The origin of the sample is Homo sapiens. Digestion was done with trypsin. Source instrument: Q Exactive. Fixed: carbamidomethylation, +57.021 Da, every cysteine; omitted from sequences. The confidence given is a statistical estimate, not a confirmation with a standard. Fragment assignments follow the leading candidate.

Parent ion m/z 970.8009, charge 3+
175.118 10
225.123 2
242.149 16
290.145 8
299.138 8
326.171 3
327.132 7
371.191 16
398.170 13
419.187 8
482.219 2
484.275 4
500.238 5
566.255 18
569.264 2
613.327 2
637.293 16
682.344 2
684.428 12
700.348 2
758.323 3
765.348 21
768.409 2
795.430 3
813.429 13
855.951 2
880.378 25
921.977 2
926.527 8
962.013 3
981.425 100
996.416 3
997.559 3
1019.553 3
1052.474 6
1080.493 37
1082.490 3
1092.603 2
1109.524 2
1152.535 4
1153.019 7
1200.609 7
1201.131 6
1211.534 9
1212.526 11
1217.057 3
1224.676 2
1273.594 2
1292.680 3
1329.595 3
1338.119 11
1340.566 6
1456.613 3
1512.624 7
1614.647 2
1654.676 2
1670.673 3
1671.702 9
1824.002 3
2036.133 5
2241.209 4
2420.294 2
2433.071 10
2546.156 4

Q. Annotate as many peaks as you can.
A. 981.425 y8, 1080.493 y9, 880.378 y7, 765.348 y6, 566.255 y4, 371.191 b3, 637.293 y5, 242.149 b2, 813.429 b7, 175.118 y1, 290.145 y2, 419.187 y3, 484.275 b4, 795.430 b7-18, 997.559 b9, 225.123 b2-17, 700.348 b6, 1224.676 b11, 682.344 b6-18

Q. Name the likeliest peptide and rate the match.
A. LQELESLIANLGTGDEM(ox)VTDQAFEDR - 0.90